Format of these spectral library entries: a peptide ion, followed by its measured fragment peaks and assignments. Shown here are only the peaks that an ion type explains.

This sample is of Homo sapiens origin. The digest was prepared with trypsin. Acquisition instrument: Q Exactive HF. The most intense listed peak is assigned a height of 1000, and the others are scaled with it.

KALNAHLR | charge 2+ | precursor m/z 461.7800
```
101.108 -> I=104 (a1)
110.072 -> I=202 (imm. H)
112.088 -> I=35 (imm. R-NH3)
157.134 -> I=106 (int AL-CO)
158.093 -> I=54 (y1-NH3)
175.119 -> I=560 (y1)
182.129 -> I=124 (b2-H2O)
183.113 -> I=134 (b2-NH3)
185.130 -> I=46 (int AL)
200.139 -> I=100 (b2)
251.150 -> I=122 (int HL)
271.179 -> I=27 (y2-NH3)
288.203 -> I=132 (y2)
295.214 -> I=54 (b3-H2O)
305.673 -> I=32 (y5²⁺)
313.223 -> I=36 (b3)
318.186 -> I=27 (b6²⁺)
362.217 -> I=54 (y6²⁺)
408.236 -> I=105 (y3-NH3)
425.261 -> I=153 (y3)
453.270 -> I=130 (precursor-NH3²⁺)
479.274 -> I=58 (y4-NH3)
496.299 -> I=261 (y4)
610.342 -> I=605 (y5)
706.404 -> I=43 (y6-NH3)
723.429 -> I=851 (y6)
777.432 -> I=107 (y7-NH3)
794.463 -> I=1000 (y7)
```
Chance of being right: 0.90

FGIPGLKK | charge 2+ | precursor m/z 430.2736
```
120.081 -> I=722 (imm. F)
129.102 -> I=421 (y1-H2O)
130.086 -> I=79 (y1-NH3)
143.118 -> I=113 (int GI-CO)
147.113 -> I=133 (y1)
155.081 -> I=184 (int PG)
171.113 -> I=79 (int GI)
177.103 -> I=83 (a2)
205.097 -> I=264 (b2)
242.186 -> I=72 (int LK)
257.197 -> I=35 (y2-H2O)
268.165 -> I=296 (int GIP)
271.687 -> I=118 (y5²⁺)
275.207 -> I=162 (y2)
388.291 -> I=35 (y3)
396.261 -> I=240 (int PGLK)
445.314 -> I=92 (y4)
542.366 -> I=1000 (y5)
655.447 -> I=38 (y6)
712.471 -> I=161 (y7)
```
Chance of being right: 0.99

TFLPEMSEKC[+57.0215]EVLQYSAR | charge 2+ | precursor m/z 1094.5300
```
175.119 -> I=139 (y1)
221.129 -> I=393 (a2)
227.103 -> I=181 (int PE)
246.157 -> I=123 (y2)
249.123 -> I=638 (b2)
358.140 -> I=79 (int PEM)
624.310 -> I=133 (y5)
800.888 -> I=158 (y13²⁺)
913.922 -> I=1000 (y15²⁺)
970.471 -> I=277 (y16²⁺)
1125.535 -> I=294 (y9)
1253.630 -> I=164 (y10)
1469.688 -> I=181 (y12)
1826.835 -> I=409 (y15)
```
Chance of being right: 0.99